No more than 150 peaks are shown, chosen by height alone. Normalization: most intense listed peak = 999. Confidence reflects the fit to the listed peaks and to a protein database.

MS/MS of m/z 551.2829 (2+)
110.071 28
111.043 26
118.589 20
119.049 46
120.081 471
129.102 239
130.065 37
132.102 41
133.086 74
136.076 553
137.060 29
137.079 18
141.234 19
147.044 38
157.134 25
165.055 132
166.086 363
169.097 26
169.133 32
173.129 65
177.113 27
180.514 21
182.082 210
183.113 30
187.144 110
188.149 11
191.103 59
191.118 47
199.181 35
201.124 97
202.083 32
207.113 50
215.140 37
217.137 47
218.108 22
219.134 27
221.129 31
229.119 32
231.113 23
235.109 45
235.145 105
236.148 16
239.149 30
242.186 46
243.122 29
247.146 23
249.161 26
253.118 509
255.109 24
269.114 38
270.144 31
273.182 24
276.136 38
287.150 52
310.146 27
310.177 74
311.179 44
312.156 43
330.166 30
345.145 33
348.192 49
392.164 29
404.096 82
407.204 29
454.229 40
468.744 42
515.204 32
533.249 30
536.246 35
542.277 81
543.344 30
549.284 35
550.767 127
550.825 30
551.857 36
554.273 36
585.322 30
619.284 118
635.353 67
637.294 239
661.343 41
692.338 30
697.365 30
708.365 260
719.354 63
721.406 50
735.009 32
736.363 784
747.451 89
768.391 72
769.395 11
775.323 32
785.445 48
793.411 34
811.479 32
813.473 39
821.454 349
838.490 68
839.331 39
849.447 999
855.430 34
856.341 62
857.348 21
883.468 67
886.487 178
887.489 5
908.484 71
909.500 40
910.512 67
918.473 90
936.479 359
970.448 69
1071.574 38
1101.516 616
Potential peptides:
1) RSYETVLSF - 0.99
Chemical formula: C50H76N12O16
Share of listed intensity explained: 55%
Cleavages seen: 6 of 8
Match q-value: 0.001
Protein: Receptor expression-enhancing protein 4 (REEP4, Q9H6H4)
Position in protein: 113-121
Neutral mass: 1100.551 Da
Order taken from the database: R1-Y3
Fragment assignments: 120.08 [imm(F)]; 136.08 [imm(Y)]; 137.08 [imm(Y) 13C]; 166.09 [y1]; 173.13 [internal-TV-28]; 183.11 [internal-TV-18]; 201.12 [internal-TV]; 235.11 [y2-18]; 253.12 [y2]; 310.15 [b5-18^2+]; 312.16 [internal-ETV-18]; 330.17 [internal-ETV]; 348.19 [y3-18]; 407.20 [b3]; 468.74 [b8^2+]; 536.25 [b4]; 542.28 [precursor-18^2+]; 619.28 [b5-18]; 637.29 [b5]; 708.37 [a6]; 736.36 [b6]; 821.45 [a7]; 849.45 [b7]; 908.48 [a8]; 918.47 [b8-18]; 936.48 [b8]

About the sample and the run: The material is from Homo sapiens. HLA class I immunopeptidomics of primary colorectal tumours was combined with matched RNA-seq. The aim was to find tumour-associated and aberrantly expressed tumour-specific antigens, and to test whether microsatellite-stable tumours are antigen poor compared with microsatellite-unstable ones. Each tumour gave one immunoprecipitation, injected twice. Recorded for this sample: material: primary tumor tissue (colon); clinical group: colorectal adenocarcinoma; extract: HLA class I peptides (W6/32 immunoprecipitation). A protease was not used on the sample before the peptides were measured. Data were collected on Orbitrap Ascend.